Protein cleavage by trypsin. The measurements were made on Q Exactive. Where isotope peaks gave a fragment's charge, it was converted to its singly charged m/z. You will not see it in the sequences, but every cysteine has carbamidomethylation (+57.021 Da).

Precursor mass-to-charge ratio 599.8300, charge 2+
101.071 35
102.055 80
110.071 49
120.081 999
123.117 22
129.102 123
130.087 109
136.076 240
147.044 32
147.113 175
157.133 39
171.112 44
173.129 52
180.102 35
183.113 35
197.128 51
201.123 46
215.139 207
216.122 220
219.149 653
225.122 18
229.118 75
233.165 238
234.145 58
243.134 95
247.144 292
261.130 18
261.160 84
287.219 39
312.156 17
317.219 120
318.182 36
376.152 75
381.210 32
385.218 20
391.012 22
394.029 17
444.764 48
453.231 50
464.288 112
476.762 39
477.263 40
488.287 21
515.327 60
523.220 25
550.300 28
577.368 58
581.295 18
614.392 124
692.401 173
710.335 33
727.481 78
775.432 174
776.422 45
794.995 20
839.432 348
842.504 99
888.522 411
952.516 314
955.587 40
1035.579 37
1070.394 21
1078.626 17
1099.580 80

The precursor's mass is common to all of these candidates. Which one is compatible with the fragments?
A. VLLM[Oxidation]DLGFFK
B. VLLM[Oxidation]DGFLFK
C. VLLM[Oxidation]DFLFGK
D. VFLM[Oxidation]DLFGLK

Pick D, VFLM[Oxidation]DLFGLK.

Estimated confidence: 99%
Ions assigned: y1 = 147.11, y3 = 317.22, y4 = 464.29, y5 = 577.37, y6 = 692.40, y7 = 839.43, y8 = 952.52, y8++ = 476.76, y9 = 1099.58, y9++ = 550.30, b2 = 247.14, y1-H2O = 129.10, y1-NH3 = 130.09, y7-CH4SO = 775.43, y8-CH4SO = 888.52, y8-CH4SO++ = 444.76, a2 = 219.15, int. GL = 171.11, int. DL-CO = 201.12, int. DL = 229.12, int. FL-CO = 233.17, int. FL = 261.16, int. LFG = 318.18, int. LM[Oxidation]D = 376.15, int. FLM[Oxidation]D = 523.22, immonium F = 120.08, y8++ iso1 = 477.26